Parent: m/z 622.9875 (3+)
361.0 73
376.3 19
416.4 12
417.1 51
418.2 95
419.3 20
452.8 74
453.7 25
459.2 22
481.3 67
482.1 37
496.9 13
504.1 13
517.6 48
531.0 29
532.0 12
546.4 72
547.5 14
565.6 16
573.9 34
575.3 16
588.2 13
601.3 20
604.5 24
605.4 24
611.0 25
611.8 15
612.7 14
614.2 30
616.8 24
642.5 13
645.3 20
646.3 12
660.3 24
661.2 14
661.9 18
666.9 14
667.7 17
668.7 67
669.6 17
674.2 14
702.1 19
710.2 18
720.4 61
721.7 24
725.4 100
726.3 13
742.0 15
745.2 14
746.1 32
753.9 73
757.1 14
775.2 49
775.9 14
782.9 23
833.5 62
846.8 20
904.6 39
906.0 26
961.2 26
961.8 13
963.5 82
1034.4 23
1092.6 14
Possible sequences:
  [+229.1629]-VDYIIAGMDEIGGER: very high
Mods: a TMT 6/10/11-plex tag on the N-terminus | Calculated monoisotopic mass: 1865.9396 Da | Mass error: +0.6 ppm | Bonds covered: 10 of 14 | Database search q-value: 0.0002 | From protein: Thioredoxin domain (PAPYR_7167, A0ABQ8UDM0) | Position in protein: 145-159 | Precursor neutral mass: 1865.941 Da | Order taken from the database: V1-I4, G13-E14
Fragment assignments:
y3 361.0
y4 418.2
y4 M+1 419.3
b7²⁺ 481.3
y10²⁺ 517.6
y5 531.0
y5 M+1 532.0
b9²⁺ 604.5
y6 660.3
b10²⁺ 668.7
b4 720.4
b11²⁺ 725.4
b12²⁺ 753.9
y7 775.2
b5 833.5
b14²⁺ 846.8
b6 904.6
y9 963.5
y10 1034.4
b8 1092.6

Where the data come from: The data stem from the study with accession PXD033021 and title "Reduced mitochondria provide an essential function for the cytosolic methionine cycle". Sample from Paratrimastix pyriformis. Differential centrifugation fractions (9 pellets plus cytosol); SP3 trypsin digestion; TMT10plex labelling; pooled and high-pH reversed-phase fractionated into 8 fractions; nanoLC on 50 cm EASY-Spray column, Orbitrap Fusion SPS-MS3. Conditions of this sample: material: cells; tmt channels: differential centrifugation subcellular fractions (LOPIT). The protease used was trypsin. Spectra were recorded on Orbitrap Fusion using CID fragmentation. Fragments were measured at unit resolution, so match them within 0.5 m/z.